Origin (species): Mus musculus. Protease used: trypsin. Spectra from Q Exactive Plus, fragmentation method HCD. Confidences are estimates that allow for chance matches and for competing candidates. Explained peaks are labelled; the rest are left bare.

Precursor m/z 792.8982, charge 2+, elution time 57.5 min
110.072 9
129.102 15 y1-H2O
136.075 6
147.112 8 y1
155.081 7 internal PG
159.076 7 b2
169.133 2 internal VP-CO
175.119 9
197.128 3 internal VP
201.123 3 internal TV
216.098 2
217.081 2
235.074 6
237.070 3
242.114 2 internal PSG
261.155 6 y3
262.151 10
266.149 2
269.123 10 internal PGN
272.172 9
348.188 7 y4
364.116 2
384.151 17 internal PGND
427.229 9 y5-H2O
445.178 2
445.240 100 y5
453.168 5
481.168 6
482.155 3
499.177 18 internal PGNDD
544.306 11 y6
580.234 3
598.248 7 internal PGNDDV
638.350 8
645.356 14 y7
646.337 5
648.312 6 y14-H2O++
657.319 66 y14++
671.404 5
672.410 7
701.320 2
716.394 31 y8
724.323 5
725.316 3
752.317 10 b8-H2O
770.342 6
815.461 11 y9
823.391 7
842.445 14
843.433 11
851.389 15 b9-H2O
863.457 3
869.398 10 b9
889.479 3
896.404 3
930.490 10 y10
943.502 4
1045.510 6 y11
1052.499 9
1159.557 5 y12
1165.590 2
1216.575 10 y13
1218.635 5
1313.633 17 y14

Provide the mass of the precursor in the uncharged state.
That works out to 1583.782 Da: (m/z − 1.00728) × 2.

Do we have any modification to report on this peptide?
No, none.

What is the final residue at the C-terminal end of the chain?
It is lysine (K).

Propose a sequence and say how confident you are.
TGLPGNDDVATVPSGGK
Assignment confidence: 99%

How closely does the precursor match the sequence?
The calculated m/z is 792.8968, so the error is +1.7 ppm.

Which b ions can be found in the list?
b2 and b9.